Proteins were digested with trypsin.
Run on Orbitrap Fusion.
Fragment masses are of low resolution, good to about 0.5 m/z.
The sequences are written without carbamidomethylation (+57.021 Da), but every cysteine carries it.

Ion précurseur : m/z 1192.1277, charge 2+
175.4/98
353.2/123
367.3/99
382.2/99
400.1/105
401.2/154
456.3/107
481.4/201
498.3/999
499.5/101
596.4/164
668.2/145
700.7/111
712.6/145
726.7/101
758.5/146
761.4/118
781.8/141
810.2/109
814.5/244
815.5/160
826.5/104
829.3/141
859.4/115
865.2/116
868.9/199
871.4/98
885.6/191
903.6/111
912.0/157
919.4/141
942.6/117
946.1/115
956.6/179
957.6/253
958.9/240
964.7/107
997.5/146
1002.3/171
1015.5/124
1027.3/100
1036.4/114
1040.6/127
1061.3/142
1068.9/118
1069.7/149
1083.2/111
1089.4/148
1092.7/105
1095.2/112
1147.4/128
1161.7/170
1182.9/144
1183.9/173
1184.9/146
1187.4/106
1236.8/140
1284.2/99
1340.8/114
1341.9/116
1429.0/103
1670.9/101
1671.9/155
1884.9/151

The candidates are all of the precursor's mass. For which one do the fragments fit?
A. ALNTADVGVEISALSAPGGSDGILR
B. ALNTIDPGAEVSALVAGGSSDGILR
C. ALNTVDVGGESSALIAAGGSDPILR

Chosen: C (ALNTVDVGGESSALIAAGGSDPILR). Looking at matched b and y ions, we get 7 for A, 3 for B and 14 for C.

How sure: 99%
Peak labels: 175.4 (y1) | 382.2 (b4-18) | 400.1 (b4) | 401.2 (y3) | 481.4 (b5-18 or y4-17) | 498.3 (y4) | 596.4 (b6-18 or y5-17) | 814.5 (y8) | 815.5 (y8 13C) | 885.6 (y9) | 956.6 (y10 or b10) | 1015.5 (a11) | 1069.7 (y11) | 1182.9 (y12) | 1236.8 (y13-17) | 1340.8 (y14) | 1341.9 (y14 13C) | 1670.9 (y18) | 1884.9 (y20)